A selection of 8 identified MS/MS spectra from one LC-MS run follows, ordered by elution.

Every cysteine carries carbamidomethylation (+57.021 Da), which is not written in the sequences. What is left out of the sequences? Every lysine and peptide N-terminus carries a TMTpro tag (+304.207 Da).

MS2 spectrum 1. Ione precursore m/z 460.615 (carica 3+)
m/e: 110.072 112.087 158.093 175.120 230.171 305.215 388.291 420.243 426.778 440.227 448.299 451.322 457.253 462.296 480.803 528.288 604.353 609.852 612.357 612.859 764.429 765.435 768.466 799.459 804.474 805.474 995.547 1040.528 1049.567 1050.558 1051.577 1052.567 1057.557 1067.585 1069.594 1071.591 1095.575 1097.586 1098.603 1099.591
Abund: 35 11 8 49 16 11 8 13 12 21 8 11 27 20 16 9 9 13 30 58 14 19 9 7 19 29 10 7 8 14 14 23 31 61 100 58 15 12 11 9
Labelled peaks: y1+ +R at 175.12, y4+ +PGQ at 457.25, y5+ +A at 528.29, y6++ +K at 480.80, b1+ +D at 420.24, b2++ +K at 426.78, b3++ +A at 462.30, y1-NH3+ at 158.09, y4-NH3+ at 440.23, immonium R-NH3 at 112.09, intact tag at 305.22
ID: DKAPGQR
Conf.: 98%
Bond coverage: 4 of 6
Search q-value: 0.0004
Species: Mus musculus

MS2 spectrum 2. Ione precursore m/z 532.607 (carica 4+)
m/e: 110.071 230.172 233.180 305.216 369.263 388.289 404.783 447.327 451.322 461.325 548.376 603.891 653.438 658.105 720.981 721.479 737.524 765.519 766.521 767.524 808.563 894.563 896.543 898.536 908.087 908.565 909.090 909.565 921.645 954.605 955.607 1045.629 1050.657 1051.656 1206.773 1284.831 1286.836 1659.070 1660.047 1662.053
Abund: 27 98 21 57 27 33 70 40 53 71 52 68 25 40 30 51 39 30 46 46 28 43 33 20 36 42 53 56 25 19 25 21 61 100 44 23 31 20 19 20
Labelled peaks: y1+ +K at 451.32, y5+ at 1206.77, y5++ at 603.89, b1+ +K at 737.52, b1++ at 369.26, b2+ +A at 808.56, b2++ at 404.78, b3+ +L at 921.65, b3++ at 461.33, b7-H2O+ at 1659.07, b7-NH3+ at 1660.05, intact tag at 305.22
ID: KALPPEKK
Conf.: 90%
Bond coverage: 4 of 7
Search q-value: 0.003
Species: Mus musculus

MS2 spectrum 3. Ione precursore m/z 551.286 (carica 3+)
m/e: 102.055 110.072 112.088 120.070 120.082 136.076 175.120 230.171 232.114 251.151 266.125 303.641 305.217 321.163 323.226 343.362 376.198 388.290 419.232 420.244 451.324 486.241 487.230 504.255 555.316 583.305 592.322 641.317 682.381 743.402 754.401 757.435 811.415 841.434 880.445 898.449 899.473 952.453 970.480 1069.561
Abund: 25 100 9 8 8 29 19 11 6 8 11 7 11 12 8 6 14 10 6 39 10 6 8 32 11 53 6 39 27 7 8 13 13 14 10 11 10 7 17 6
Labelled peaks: y1+ +R at 175.12, y3+ +NS at 376.20, y4+ +Q at 504.26, y5+ +H at 641.32, y5++ at 321.16, y6+ +L at 754.40, y7+ +S at 841.43, y8+ +E at 970.48, y9+ +V at 1069.56, b1+ +D at 420.24, b2+ +Y at 583.31, b3+ +V at 682.38, b4+ +E at 811.42, b5+ +S at 898.45, y4-H2O+ at 486.24, y4-NH3+ at 487.23, y8-H2O+ at 952.45, b5-H2O+ at 880.45, a2+ at 555.32, internal-LH at 251.15, internal-HQ at 266.13, immonium E at 102.06, immonium H at 110.07, immonium R-NH3 at 112.09, immonium Y at 136.08, intact tag at 305.22
ID: DYVESLHQNSR
Conf.: 99%
Bond coverage: 9 of 10
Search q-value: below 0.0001
Species: Mus musculus

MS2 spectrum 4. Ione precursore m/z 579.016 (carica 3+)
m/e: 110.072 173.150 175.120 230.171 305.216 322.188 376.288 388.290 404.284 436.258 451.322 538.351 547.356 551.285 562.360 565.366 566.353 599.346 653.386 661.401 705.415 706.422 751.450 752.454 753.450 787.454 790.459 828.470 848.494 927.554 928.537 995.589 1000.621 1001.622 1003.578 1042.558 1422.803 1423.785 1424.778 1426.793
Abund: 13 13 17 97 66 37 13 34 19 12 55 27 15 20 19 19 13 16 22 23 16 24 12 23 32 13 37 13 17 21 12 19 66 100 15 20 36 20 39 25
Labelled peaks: y1+ +K at 451.32, y2+ +S at 538.35, y3+ +D at 653.39, y4+ +V at 752.45, b1+ +M at 436.26, b2+ +D at 551.29, b5++ +KVD at 599.35, intact tag at 305.22
ID: MDKVDSK
Conf.: 99%
Bond coverage: 6 of 6
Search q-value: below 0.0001
Species: Mus musculus

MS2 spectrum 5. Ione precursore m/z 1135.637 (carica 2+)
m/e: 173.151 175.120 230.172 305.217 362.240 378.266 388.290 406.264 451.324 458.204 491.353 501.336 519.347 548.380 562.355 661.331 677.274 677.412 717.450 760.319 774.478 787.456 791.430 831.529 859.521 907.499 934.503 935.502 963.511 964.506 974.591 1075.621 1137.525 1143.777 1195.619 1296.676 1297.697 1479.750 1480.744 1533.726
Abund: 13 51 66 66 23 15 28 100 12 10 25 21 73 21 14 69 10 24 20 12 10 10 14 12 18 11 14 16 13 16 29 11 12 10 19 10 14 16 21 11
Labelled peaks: y2+ +KP at 548.38, y3+ +E at 677.41, y6+ +PSI at 974.59, y7+ +T at 1075.62, b1+ +T at 406.26, b2+ +L at 519.35, b4+ +PT at 717.45, b5+ +G at 774.48, b6+ +C at 934.50, b8+ +FN at 1195.62, b9+ +T at 1296.68, b11+ +PS at 1480.74, y5-H2O+ at 859.52, y10-NH3+ at 1479.75, b2-H2O+ at 501.34, a1+ at 378.27, a2+ at 491.35, internal-EK at 562.36, internal-PTGCFN at 677.27, intact tag at 305.22, b6+ isotope at 935.50
ID: TLPTGCFNTPSIEKP
Conf.: 90%
Bond coverage: 10 of 14
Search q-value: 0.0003
Species: Mus musculus

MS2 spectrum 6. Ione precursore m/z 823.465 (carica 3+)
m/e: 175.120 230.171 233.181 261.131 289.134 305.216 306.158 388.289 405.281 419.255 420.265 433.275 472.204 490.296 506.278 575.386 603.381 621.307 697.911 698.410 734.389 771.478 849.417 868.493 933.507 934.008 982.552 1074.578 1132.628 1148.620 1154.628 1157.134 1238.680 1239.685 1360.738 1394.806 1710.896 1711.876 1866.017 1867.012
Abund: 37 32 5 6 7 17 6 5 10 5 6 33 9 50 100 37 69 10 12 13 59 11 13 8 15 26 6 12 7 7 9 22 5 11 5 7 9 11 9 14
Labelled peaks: y1+ +R at 175.12, y2+ +M at 306.16, y4+ +SL at 506.28, y5+ +D at 621.31, y6+ +I at 734.39, y7+ +D at 849.42, y9+ +IK at 1394.81, y9++ at 697.91, y14+ at 1866.02, y14++ at 933.51, b1+ +Q at 433.28, b2+ +G at 490.30, b3+ +L at 603.38, b5+ +PA at 771.48, b8+ +TSD at 1074.58, y2-NH3+ at 289.13, a1+ at 405.28, a3+ at 575.39, internal-PATSD at 472.20, intact tag at 305.22, y9++ isotope at 698.41, y14++ isotope at 934.01, y14+ isotope at 1867.01
ID: QGLPATSDIKDIDSLMR
Conf.: 99%
Bond coverage: 11 of 16
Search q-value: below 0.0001
Species: Mus musculus

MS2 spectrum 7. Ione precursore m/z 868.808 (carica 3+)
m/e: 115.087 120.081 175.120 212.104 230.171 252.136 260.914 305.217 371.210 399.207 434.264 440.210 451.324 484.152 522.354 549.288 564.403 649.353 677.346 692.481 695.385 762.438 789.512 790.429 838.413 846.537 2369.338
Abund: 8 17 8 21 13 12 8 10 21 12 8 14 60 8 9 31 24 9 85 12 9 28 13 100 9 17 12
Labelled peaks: y1+ +K at 451.32, y2+ +L at 564.40, y4+ +PQ at 789.51, y5+ +G at 846.54, b1+ +E at 434.26, b2+ +D at 549.29, b3+ +Q at 677.35, b4+ +L at 790.43, a3+ at 649.35, a4+ at 762.44, internal-PN at 212.10, internal-PPG at 252.14, internal-PPGF at 399.21, immonium F at 120.08, intact tag at 305.22
ID: EDQLPPGFPNIDMGPQLK
Conf.: 90%
Bond coverage: 8 of 17
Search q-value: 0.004
Species: Mus musculus

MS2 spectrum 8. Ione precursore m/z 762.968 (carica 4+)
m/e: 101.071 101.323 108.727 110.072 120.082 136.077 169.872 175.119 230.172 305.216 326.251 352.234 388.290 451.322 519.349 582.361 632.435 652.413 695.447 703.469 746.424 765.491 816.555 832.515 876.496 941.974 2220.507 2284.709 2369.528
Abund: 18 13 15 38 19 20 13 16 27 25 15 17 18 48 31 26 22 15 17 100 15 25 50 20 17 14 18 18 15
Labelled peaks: y1+ +K at 451.32, y2+ +M at 582.36, y3+ +I at 695.45, y4+ +H at 832.52, b2+ +IT at 519.35, b3+ +I at 632.44, b4+ +A at 703.47, b5+ +I at 816.56, immonium Q at 101.07, immonium H at 110.07, intact tag at 305.22
ID: ITIAILQLQEEDKLHIMK
Conf.: 90%
Bond coverage: 8 of 17
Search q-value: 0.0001
Species: Mus musculus

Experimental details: The sample was sourced from Mus musculus. Conditions of this sample: material: medial prefrontal cortex. Enzyme: trypsin. Instrument: Orbitrap Fusion Lumos.